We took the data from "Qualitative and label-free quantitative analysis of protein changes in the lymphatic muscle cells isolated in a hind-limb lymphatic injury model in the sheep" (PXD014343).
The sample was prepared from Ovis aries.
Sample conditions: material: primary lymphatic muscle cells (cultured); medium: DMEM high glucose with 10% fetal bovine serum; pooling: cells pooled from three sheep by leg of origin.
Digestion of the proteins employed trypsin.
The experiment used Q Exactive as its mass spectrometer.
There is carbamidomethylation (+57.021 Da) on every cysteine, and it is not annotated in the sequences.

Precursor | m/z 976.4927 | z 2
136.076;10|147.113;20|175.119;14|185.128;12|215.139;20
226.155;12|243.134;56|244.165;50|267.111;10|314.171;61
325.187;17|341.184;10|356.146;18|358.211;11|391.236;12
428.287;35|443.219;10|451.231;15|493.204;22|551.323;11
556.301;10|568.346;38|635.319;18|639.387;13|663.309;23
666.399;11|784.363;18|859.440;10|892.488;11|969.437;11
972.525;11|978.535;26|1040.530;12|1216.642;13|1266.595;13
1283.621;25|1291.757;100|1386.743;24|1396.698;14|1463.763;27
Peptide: LEALELNECVDHTPALK
ID confidence: 0.99
Formula: C84H138N22O29S
Monoisotopic mass: 1950.9721 Da
Mass error: -0.6 ppm
Neutral mass: 1950.971 Da
Residues whose order the peaks leave open: L1-E2, L4-E5, N7-E8, C9-D11, H12-T13, P14-L16
Matched peaks: 147.113 = y1+, 215.139 = a2+, 243.134 = b2+, 314.171 = b3+, 428.287 = y4+, 443.219 = internal EALE, 556.301 = b5+, 666.399 = y6+, 1040.530 = y9+, 1266.595 = y11-NH3+, 1283.621 = y11+, 1396.698 = y12+